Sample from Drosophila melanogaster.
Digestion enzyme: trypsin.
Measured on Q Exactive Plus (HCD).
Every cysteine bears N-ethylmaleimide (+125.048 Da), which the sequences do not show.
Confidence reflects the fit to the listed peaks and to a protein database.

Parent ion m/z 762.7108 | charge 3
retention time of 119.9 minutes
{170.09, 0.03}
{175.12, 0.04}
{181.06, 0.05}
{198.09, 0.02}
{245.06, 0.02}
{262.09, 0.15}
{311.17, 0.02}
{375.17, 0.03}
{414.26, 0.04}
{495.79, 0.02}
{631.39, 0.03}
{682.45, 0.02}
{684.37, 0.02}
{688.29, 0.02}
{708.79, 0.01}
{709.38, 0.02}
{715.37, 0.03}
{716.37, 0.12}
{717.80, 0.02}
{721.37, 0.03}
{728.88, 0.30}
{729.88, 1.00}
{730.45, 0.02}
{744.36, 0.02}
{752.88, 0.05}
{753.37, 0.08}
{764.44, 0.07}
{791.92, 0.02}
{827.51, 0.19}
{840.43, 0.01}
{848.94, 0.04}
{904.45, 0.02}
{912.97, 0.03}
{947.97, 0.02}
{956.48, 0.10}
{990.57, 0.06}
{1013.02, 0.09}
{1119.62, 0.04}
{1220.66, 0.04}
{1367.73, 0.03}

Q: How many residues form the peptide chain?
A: It contains 19 residues.

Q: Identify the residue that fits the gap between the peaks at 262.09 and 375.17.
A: The step is 113.08; leucine or isoleucine (L/I) has residue mass 113.08 and matches it.

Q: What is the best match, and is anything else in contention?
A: NM[+15.9949]LSQNSQFTEYPVSQLRK
ID confidence: high
Next best: none

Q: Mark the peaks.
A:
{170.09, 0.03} ?
{175.12, 0.04} ?
{181.06, 0.05} ?
{198.09, 0.02} b2-CH4SO
{245.06, 0.02} b2-NH3
{262.09, 0.15} b2
{311.17, 0.02} b3-CH4SO
{375.17, 0.03} b3
{414.26, 0.04} y7²⁺
{495.79, 0.02} y8²⁺
{631.39, 0.03} y5
{682.45, 0.02} ?
{684.37, 0.02} y11²⁺
{688.29, 0.02} ?
{708.79, 0.01} ?
{709.38, 0.02} ?
{715.37, 0.03} ?
{716.37, 0.12} ?
{717.80, 0.02} ?
{721.37, 0.03} ?
{728.88, 0.30} ?
{729.88, 1.00} ?
{730.45, 0.02} y6
{744.36, 0.02} ?
{752.88, 0.05} ?
{753.37, 0.08} ?
{764.44, 0.07} ?
{791.92, 0.02} y13²⁺
{827.51, 0.19} y7
{840.43, 0.01} y14-NH3²⁺
{848.94, 0.04} y14²⁺
{904.45, 0.02} y15-NH3²⁺
{912.97, 0.03} y15²⁺
{947.97, 0.02} y16-NH3²⁺
{956.48, 0.10} y16²⁺
{990.57, 0.06} y8
{1013.02, 0.09} y17²⁺
{1119.62, 0.04} y9
{1220.66, 0.04} y10
{1367.73, 0.03} y11

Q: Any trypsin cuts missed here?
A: Missed cleavage count: 1; located after R18.

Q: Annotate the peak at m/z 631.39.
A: m/z: 631.39 | Ion: y5 | Description: the last 5 residues (SQLRK), charge 1+

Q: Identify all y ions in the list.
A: y5, y6, y7, y8, y9, y10, y11, y13, y14, y15, y16 and y17.